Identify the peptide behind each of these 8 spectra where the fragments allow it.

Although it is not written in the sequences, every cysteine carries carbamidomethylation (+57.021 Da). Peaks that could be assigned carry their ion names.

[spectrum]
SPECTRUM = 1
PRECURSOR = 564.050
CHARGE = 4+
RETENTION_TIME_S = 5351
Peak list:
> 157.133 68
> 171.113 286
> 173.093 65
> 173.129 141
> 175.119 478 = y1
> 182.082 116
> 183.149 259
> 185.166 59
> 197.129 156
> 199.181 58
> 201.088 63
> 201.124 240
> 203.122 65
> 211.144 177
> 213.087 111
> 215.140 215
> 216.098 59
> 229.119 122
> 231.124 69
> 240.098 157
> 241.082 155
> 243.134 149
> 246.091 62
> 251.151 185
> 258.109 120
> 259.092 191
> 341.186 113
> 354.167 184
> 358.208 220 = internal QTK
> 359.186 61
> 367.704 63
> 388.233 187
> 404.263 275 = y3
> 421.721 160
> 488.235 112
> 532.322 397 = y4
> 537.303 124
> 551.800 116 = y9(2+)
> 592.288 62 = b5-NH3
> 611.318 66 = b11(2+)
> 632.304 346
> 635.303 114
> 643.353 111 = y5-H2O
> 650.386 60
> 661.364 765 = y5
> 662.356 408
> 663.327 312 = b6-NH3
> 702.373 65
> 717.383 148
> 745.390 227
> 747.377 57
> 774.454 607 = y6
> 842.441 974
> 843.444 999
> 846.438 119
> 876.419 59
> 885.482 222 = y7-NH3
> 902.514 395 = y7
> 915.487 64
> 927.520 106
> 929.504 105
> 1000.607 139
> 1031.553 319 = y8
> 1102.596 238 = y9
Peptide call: QKHSQAVEELAEQLEQTKR as its M+1 isotope (confidence 90%)
Share of listed intensity explained: 35%; Cleavages seen: 8 of 18

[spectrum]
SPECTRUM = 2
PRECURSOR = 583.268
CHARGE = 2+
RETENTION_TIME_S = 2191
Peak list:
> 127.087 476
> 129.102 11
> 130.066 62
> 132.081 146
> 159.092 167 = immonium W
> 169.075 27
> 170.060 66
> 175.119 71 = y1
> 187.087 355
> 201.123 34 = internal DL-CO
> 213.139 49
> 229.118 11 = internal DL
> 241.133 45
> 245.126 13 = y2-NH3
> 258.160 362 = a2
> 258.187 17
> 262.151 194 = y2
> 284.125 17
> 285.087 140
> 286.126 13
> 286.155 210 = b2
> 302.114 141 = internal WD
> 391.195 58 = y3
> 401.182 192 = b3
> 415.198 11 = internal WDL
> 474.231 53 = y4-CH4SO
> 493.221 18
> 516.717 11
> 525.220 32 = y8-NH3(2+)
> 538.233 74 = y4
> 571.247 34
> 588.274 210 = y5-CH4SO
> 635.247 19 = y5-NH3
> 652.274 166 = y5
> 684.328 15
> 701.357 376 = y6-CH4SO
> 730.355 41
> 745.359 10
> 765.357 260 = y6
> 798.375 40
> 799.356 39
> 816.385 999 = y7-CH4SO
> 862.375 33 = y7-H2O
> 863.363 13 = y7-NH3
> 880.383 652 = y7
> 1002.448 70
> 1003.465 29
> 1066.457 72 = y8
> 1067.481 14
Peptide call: VWDLNM(ox)ESR (confidence 99%)
Share of listed intensity explained: 72%; Cleavages seen: 8 of 8

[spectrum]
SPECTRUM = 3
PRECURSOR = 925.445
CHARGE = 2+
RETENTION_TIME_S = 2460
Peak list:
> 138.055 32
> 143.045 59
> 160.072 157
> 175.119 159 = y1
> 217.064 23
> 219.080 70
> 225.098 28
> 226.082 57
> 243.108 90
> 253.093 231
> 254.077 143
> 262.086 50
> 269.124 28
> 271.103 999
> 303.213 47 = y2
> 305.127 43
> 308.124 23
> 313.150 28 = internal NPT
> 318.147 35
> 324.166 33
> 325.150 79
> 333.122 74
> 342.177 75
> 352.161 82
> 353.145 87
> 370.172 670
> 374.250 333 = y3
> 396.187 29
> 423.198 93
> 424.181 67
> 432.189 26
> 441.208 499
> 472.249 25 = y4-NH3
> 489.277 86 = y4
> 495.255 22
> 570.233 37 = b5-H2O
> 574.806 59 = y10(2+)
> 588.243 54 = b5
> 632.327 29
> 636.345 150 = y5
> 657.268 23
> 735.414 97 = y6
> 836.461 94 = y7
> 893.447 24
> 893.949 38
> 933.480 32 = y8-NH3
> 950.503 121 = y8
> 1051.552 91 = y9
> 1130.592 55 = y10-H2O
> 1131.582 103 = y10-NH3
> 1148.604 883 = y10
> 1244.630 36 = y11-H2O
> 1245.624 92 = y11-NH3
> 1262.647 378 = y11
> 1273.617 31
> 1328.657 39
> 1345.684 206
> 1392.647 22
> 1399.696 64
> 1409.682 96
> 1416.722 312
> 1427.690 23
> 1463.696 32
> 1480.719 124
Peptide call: (carb)-N(deam)QVAMNPTNTVFDAKR (confidence 60%) or (carb)-NQ(deam)VAMNPTNTVFDAKR (confidence 40%)
The doubt is over which residue is modified.

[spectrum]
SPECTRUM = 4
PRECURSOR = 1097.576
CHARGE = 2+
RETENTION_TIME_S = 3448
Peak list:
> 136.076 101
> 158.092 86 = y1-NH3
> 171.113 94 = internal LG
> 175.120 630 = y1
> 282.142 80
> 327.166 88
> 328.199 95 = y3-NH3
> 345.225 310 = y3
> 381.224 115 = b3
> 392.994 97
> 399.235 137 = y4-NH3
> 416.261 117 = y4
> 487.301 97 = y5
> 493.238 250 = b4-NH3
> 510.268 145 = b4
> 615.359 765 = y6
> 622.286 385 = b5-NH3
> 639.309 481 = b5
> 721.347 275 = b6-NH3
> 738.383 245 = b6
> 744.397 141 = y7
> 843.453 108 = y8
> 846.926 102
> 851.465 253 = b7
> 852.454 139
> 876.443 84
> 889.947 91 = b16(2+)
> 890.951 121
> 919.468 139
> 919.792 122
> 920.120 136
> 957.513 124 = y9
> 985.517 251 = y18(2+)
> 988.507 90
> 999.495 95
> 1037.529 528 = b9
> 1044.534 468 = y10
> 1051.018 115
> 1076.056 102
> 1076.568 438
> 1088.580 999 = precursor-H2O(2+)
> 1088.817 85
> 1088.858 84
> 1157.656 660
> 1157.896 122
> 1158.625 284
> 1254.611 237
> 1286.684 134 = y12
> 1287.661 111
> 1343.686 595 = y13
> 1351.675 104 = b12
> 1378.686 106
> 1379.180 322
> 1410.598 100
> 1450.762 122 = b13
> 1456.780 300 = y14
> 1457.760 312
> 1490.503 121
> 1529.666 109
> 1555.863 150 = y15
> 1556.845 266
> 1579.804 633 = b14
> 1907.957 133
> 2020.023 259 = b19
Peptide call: (pyro)-QLREEVLGELSNVEQAAGLR (confidence 99%)
Share of listed intensity explained: 65%; Cleavages seen: 17 of 19

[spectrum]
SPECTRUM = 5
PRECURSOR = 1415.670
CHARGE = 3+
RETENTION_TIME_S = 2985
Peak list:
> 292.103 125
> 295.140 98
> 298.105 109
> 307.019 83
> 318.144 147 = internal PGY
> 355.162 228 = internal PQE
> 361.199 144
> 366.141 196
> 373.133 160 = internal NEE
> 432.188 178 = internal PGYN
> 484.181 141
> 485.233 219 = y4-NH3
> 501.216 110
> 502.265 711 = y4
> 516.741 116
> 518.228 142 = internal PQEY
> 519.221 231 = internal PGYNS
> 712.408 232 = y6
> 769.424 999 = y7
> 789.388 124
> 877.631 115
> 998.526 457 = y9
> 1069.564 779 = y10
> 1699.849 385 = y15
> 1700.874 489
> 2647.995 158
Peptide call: LVSMNEEEGADYINANYIPGYNSPQEYIATQGPLPETR as its M+1 isotope (confidence 55%) or another sequence or form (confidence 45%)

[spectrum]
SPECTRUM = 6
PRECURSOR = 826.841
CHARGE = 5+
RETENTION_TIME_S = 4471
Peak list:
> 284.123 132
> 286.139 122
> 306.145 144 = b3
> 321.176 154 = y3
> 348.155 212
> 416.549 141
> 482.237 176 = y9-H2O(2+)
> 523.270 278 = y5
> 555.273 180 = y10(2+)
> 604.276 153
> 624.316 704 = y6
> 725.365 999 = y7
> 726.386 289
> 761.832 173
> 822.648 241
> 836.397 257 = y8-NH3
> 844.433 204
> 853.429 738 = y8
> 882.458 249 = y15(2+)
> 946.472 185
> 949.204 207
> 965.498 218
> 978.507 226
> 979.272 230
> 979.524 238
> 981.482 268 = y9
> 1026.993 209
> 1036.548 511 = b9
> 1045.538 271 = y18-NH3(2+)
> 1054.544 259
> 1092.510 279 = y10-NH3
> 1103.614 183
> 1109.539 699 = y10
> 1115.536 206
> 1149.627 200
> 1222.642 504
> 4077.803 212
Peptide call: FASFIDKVQFLEQQNKVLETKWNLLQQQTTTTSSK as its M+1 isotope (confidence 80%) or FASFIDKVQFLEQQNKVLETKWN(deam)LLQQQTTTTSSK (confidence 5%) or another sequence or form (confidence 15%)

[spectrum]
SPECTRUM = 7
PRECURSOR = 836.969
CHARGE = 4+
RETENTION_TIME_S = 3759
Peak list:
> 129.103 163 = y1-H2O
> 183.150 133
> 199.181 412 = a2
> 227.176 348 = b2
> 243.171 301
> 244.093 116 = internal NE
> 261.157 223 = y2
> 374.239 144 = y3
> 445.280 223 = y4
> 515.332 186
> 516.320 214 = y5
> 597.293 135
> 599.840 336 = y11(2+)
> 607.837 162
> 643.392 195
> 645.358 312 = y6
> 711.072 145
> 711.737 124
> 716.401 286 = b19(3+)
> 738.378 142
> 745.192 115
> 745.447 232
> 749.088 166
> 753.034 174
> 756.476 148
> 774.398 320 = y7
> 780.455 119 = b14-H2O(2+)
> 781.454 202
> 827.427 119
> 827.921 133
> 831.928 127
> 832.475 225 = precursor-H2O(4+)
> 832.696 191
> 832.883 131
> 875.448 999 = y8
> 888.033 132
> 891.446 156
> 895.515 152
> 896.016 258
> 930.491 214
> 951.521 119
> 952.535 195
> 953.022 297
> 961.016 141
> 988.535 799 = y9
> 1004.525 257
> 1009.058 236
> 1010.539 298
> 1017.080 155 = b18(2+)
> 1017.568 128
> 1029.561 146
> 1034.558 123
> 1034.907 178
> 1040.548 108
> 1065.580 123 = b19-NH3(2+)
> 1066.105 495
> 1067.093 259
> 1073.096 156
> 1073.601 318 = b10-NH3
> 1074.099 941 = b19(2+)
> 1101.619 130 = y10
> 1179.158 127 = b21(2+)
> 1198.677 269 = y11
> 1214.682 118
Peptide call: IITTTNLHPVKIVM(ox)LVNENPLLTEEAALNK (confidence 90%)
Share of listed intensity explained: 50%; Cleavages seen: 12 of 29

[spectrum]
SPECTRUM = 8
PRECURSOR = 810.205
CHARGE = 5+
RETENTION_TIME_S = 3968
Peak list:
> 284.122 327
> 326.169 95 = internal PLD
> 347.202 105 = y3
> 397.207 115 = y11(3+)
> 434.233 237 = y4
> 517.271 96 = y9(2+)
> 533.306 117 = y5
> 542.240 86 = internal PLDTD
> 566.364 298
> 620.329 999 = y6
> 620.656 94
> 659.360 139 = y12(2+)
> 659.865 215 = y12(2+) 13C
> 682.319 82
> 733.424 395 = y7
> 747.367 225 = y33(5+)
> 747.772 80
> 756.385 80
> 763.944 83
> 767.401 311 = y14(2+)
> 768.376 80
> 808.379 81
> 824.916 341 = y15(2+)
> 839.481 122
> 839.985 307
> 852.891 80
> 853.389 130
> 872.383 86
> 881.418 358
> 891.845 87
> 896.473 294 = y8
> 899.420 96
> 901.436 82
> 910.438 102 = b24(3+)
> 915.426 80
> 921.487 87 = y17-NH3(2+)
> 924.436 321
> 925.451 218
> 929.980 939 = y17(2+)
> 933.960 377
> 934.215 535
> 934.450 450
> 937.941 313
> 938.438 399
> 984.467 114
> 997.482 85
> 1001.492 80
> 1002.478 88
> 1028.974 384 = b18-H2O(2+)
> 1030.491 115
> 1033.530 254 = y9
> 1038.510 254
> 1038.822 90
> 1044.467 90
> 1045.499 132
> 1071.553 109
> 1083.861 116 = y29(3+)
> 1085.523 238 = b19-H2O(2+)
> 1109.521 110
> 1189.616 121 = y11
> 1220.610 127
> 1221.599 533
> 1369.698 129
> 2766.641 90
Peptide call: EALPSWLHWDSQSHTLEGLPLDTDKGVHYISVSATR as its M+1 isotope (confidence 60%) or EALPSWLHWDSQ(deam)SHTLEGLPLDTDKGVHYISVSATR (confidence 30%)
The extra dalton could be deamidation or an isotope peak.

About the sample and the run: Organism of origin: Homo sapiens. Enzyme: trypsin. Fragmentation used: HCD.